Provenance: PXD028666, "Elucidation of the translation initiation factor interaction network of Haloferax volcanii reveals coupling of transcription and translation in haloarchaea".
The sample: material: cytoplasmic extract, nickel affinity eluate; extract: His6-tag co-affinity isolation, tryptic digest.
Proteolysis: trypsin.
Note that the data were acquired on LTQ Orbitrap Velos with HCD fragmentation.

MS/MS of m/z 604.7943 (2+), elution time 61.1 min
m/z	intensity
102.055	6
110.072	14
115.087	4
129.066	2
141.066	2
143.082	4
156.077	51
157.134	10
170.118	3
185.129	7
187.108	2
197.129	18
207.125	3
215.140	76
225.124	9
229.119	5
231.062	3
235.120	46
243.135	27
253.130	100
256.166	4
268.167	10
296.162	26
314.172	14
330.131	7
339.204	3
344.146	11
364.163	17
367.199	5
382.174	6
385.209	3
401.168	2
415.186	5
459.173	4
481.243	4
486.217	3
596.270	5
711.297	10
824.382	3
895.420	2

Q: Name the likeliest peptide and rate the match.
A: ELAAIDDVEPH, probability 99%

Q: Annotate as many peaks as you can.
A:
ion	m/z
y1 +H	156.077
y2 +P	253.130
y3 +E	382.174
y4 +V	481.243
y5 +D	596.270
y6 +D	711.297
y7 +I	824.382
y8 +A	895.420
b2 +EL	243.135
b3 +A	314.172
b4 +A	385.209
y2-H2O	235.120
y3-H2O	364.163
b2-H2O	225.124
b3-H2O	296.162
b4-H2O	367.199
a1	102.055
a2	215.140
int AA-CO	115.087
int AA	143.082
int LA-CO	157.134
int LA	185.129
int ID	229.119
int DD	231.062
int LAA	256.166
int DDV	330.131
int IDD	344.146
int AIDD	415.186
int DDVE	459.173
immonium H	110.072

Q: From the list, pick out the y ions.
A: y1, y2, y3, y4, y5, y6, y7 and y8.

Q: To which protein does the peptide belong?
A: Translation initiation factor eIF-2B (FQA18_04565, A0A6C0UW22), residues 162 to 172 (other genes whose proteins hold it: 1).